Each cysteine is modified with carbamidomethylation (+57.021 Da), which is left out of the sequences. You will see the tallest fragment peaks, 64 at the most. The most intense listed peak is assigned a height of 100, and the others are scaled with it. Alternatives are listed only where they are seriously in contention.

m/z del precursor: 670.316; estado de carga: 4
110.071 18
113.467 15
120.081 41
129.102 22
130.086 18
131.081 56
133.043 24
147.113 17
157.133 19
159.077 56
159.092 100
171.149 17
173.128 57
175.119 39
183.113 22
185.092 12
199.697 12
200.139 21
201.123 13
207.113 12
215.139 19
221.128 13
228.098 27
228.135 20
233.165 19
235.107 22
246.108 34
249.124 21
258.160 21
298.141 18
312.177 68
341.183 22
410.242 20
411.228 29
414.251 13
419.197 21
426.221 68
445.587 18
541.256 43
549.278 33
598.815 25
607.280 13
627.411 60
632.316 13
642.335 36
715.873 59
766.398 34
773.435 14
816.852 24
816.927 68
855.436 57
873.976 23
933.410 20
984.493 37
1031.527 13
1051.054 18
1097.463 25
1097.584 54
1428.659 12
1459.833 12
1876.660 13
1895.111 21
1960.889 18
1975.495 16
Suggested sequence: SASLDNGGCALTTFSVLEGEKN[Deamidated]NHR
Confidence: 65%
Competing matches: SASLDNGGCALTTFSVLEGEKNN[Deamidated]HR - 20%
Localization is not certain.
Annotation (top candidate): imm. H 110.071, imm. F 120.081, a2 131.081, imm. C(cam) 133.043, b2 159.077, y1 175.119, b3-H2O 228.098, b3 246.108, y2 312.177, b4-H2O 341.183, y7-H2O 2+ 419.197, y3 426.221, y4 541.256, y9 2+ 549.278, y10 2+ 598.815

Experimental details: The biological source of the sample is Homo sapiens. Enzymatic digestion was performed using trypsin. Which fragmentation method? HCD.